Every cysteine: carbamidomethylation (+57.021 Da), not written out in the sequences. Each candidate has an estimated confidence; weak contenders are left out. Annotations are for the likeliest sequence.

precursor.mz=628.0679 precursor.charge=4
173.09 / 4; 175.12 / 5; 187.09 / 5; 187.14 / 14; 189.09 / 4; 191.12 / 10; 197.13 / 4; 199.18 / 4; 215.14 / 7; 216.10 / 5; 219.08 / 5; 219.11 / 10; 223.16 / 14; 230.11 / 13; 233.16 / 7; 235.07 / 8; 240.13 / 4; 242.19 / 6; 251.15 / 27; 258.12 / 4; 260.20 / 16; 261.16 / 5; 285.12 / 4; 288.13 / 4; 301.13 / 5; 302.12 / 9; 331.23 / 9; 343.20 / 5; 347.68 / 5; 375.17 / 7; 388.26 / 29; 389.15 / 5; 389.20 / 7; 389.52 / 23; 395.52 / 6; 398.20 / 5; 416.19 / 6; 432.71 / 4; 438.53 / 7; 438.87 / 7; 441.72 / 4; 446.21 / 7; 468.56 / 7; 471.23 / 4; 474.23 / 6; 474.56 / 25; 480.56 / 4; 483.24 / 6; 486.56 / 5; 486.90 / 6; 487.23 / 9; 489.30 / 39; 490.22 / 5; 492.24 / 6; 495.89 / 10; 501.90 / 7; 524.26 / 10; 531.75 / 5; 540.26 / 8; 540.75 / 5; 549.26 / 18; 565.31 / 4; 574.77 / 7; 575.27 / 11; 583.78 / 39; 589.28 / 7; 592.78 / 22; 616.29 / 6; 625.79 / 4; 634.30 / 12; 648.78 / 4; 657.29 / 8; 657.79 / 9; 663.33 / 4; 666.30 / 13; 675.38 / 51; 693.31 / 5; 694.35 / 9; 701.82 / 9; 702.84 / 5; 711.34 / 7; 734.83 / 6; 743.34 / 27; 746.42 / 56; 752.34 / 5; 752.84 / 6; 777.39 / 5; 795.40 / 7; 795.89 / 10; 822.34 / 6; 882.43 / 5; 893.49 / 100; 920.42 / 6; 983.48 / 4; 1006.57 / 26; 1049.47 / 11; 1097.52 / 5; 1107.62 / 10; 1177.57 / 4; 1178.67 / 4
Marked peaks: int. AT (173.09), int. TI-CO (187.14), int. TS (189.09), int. FA-CO (191.12), int. TI-H2O (197.13), int. TI (215.14), int. TN (216.10), int. M(+15.99)A (219.08), int. FA (219.11), a2 (223.16), int. TGA (230.11), int. IF-CO (233.16), int. SM(+15.99) (235.07), y2-H2O (242.19), b2 (251.15), int. AW (258.12), y2 (260.20), int. IF (261.16), int. WT (288.13), y3 (331.23), int. TGAL (343.20), b6(2+) (347.68), y4 (388.26), b7-H2O(2+) (389.20), b11(3+) (395.52), b7(2+) (398.20), int. AWTG (416.19), b8-H2O(2+) (432.71), b8(2+) (441.72), b9-H2O(2+) (483.24), y5 (489.30), b9(2+) (492.24), b14(3+) (501.90), b10-H2O(2+) (540.26), b10-NH3(2+) (540.75), b10(2+) (549.26), b5 (565.31), b11-H2O(2+) (583.78), b11(2+) (592.78), b12-H2O(2+) (657.29), b12-NH3(2+) (657.79), b12(2+) (666.30), y6 (675.38), b6 (694.35), b13(2+) (701.82), b14-H2O(2+) (743.34), y7 (746.42), b14(2+) (752.34), b14(2+) iso1 (752.84), b7-H2O (777.39), b7 (795.40), b8 (882.43), y8 (893.49), b9 (983.48), y9 (1006.57), b10 (1097.52), y10 (1107.62)
Proposed sequence: HLKGEETSTNSM(+15.99)ATIFAWTGALK - 0.99
Modified residues: oxidation on M12 | Molecular formula: C110H173N29O36S | Monoisotopic mass: 2508.2319 Da | Backbone bonds with an ion: 18 of 22 | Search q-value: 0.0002 | From protein: Isocitrate dehydrogenase [NADP] (Cthe_0285, A3DC45) | Position in protein: 316-338

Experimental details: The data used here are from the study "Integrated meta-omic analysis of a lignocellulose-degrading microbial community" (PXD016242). Sample details: organism: SEM1b microbial consortium (Ruminiclostridium thermocellum, Coprothermobacter proteolyticus, Methanothermobacter thermautotrophicus and others); material: cells from culture; medium: spruce cellulose medium; time: 23 h. Proteolysis: trypsin. Tandem mass spectra were obtained on Q Exactive by means of HCD fragmentation.